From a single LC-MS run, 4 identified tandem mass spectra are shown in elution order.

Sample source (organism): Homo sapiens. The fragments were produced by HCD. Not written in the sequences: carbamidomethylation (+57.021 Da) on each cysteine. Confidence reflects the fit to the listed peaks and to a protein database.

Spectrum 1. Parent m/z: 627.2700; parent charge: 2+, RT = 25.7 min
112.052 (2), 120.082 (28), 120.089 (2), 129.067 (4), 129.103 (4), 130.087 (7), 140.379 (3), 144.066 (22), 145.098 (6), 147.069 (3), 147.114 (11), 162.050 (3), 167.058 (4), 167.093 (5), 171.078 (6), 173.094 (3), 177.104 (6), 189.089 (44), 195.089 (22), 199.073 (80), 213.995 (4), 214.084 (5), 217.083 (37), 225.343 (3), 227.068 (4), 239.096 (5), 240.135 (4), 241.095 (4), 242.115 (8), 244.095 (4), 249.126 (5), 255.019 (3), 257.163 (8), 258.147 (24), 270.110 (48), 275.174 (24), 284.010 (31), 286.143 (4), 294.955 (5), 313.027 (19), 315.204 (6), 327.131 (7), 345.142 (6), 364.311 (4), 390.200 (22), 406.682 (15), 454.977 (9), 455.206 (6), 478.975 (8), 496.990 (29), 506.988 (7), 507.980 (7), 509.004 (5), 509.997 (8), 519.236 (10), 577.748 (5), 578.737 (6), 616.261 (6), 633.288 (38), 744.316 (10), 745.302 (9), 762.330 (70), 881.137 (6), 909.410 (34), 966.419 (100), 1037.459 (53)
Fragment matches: 147.114: y1 +K, 275.174: y2 +Q, 390.200: y3 +D, 633.288: y5 +NE, 762.330: y6 +E, 909.410: y7 +F, 455.206: y7^2, 966.419: y8 +G, 1037.459: y9 +A, 217.083: b2 +DT, 345.142: b4 +AG, 129.103: y1-H2O, 130.087: y1-NH3, 257.163: y2-H2O, 258.147: y2-NH3, 616.261: y5-NH3, 744.316: y6-H2O, 745.302: y6-NH3, 199.073: b2-H2O, 270.110: b3-H2O, 327.131: b4-H2O, 189.089: a2, 129.067: int AG, 145.098: int TA-CO, 173.094: int TA, 244.095: int EN, 120.082: immonium F
Peptide: DTAGFENEDQK
Estimated probability: 99%
Modified residues: none
Calculated mass: 1252.5208 Da
Mass error: +3.7 ppm
Intensity explained: 69%

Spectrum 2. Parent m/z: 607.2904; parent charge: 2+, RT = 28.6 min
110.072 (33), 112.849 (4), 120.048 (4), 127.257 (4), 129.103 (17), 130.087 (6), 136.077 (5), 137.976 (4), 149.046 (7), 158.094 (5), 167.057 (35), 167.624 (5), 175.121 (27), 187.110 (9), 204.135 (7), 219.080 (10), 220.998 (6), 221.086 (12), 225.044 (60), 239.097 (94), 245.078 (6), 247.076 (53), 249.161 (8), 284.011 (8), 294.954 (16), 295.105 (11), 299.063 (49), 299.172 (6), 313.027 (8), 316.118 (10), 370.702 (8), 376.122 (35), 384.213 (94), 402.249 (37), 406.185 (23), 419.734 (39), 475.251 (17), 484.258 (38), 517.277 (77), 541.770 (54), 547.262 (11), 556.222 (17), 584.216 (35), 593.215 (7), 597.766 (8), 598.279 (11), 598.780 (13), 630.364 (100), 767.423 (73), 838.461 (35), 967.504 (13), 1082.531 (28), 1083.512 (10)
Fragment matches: 175.121: y1 +R, 402.249: y3 +QV, 517.277: y4 +D, 630.364: y5 +I, 767.423: y6 +H, 384.213: y6^2, 838.461: y7 +A, 419.734: y7^2, 967.504: y8 +E, 484.258: y8^2, 1082.531: y9 +D, 541.770: y9^2, 247.076: b2 +MD, 376.122: b3 +E, 584.216: b5 +AH, 158.094: y1-NH3, 475.251: y8-H2O^2, 219.080: a2, 556.222: a5, 598.279: precursor-H2O^2, 598.780: precursor-NH3^2, 245.078: int DE, 316.118: int DEA, 110.072: immonium H
Peptide: MDEAHIDQVR
Estimated probability: 99%
Modified residues: none
Calculated mass: 1212.5557 Da
Mass error: +8.7 ppm
Intensity explained: 65%

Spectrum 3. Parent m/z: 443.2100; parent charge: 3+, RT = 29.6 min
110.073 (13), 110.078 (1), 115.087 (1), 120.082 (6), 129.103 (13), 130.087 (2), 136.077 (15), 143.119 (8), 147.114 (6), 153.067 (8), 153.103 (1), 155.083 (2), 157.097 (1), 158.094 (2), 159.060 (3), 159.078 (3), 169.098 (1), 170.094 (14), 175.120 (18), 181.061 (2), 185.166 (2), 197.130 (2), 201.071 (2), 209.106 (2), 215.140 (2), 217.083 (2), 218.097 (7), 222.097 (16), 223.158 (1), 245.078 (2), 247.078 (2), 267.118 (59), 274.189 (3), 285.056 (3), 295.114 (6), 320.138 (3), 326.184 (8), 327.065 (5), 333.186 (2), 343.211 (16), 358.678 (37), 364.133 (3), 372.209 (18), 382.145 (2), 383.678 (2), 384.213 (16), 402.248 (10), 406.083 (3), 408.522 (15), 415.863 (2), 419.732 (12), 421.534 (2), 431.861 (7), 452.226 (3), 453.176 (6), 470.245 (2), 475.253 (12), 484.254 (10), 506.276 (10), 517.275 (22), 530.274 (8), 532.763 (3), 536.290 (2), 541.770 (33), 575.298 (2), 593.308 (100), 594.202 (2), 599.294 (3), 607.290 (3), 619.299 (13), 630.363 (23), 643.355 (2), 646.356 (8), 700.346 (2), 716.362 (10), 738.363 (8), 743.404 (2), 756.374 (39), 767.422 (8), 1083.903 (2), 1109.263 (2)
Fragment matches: 175.120: y1 +R, 274.189: y2 +V, 402.248: y3 +Q, 517.275: y4 +D, 630.363: y5 +I, 767.422: y6 +H, 384.213: y6^2, 419.732: y7^2 +A, 484.254: y8^2 +E, 541.770: y9^2 +D, 607.290: y10^2 +M, 158.094: y1-NH3, 475.253: y8-H2O^2, 532.763: y9-H2O^2, 218.097: a2, 453.176: int DEAH, 110.073: immonium H
Peptide: NMDEAHIDQVR
Estimated probability: 99%
Modified residues: none
Calculated mass: 1326.5986 Da
Mass error: +7.2 ppm
Intensity explained: 27%

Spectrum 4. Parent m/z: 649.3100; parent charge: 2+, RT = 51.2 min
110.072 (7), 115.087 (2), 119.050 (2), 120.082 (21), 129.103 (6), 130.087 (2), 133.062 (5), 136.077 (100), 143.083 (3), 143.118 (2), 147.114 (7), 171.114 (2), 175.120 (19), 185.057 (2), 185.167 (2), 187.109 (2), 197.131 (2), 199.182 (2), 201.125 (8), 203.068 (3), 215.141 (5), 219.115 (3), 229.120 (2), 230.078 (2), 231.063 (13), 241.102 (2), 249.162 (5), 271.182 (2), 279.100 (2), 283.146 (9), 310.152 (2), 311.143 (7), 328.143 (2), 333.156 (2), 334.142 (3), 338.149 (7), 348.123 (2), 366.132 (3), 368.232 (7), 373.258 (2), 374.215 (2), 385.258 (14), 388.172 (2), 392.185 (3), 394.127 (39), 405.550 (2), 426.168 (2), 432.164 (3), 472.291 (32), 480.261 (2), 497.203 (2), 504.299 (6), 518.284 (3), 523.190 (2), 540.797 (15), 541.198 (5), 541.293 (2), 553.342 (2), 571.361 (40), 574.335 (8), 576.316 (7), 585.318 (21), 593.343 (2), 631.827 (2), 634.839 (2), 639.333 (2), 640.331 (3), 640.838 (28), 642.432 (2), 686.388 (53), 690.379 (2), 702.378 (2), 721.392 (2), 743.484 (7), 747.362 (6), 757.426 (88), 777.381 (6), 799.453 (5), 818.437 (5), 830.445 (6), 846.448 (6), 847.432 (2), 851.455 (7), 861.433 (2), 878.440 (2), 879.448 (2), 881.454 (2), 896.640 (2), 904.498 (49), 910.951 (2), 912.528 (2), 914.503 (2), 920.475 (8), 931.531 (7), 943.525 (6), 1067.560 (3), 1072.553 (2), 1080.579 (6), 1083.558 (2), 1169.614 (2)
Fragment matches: 175.120: y1 +R, 385.258: y3 +PL, 472.291: y4 +S, 571.361: y5 +V, 686.388: y6 +D, 757.426: y7 +A, 904.498: y8 +F, 1067.560: y9 +Y, 231.063: b2 +DD, 394.127: b3 +Y, 541.198: b4 +F, 368.232: y3-NH3, 523.190: b4-H2O, 203.068: a2, 366.132: a3, 187.109: int VS, 219.115: int FA, 279.100: int DY, 283.146: int YF-CO, 311.143: int YF, 334.142: int FAD, 426.168: int DYF, 497.203: int DYFA, 120.082: immonium F, 136.077: immonium Y
Peptide: DDYFADVSPLR
Estimated probability: 99%
Modified residues: none
Calculated mass: 1296.5986 Da
Mass error: +5.2 ppm
Intensity explained: 63%